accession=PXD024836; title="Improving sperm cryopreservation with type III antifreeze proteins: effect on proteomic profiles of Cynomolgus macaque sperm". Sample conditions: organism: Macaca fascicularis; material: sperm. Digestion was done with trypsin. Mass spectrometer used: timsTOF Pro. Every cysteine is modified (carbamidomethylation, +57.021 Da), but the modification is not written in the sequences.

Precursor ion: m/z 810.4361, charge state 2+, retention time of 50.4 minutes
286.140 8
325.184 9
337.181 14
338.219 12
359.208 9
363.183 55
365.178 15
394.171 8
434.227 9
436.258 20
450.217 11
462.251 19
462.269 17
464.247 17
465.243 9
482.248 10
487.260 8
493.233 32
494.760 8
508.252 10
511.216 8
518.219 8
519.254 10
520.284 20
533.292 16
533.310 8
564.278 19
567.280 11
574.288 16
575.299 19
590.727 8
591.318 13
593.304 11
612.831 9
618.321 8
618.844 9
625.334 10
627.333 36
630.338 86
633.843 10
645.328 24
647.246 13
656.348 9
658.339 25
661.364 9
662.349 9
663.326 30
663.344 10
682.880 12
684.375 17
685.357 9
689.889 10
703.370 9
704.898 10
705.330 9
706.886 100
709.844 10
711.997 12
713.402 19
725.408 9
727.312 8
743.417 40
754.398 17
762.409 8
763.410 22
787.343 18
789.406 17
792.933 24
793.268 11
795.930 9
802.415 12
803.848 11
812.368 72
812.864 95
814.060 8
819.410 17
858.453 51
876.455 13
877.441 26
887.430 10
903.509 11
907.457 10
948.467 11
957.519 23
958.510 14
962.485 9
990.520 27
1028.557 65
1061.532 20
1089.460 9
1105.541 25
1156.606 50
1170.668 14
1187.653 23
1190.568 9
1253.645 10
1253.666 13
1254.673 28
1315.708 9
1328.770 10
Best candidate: GVN(-nh3)LPGAAVDLPAVSEK - speculative, 35%
Observed mass: 1618.858 Da
Peak assignments:
- 286.140: internal AVD
- 363.183: y3+
- 365.178: internal N(-nh3)LPG
- 462.251: y4+
- 464.247: b5+
- 533.292: y5+
- 574.288: b7-H2O+
- 618.321: y13-H2O++
- 627.333: y13++
- 630.338: y6+
- 645.328: b8-H2O+
- 663.344: b8+
- 725.408: y7-H2O+
- 743.417: y7+
- 762.409: b9+
- 858.453: y8+
- 877.441: b10+
- 957.519: y9+
- 990.520: b11+
- 1028.557: y10+
- 1156.606: y12+
- 1253.666: y13+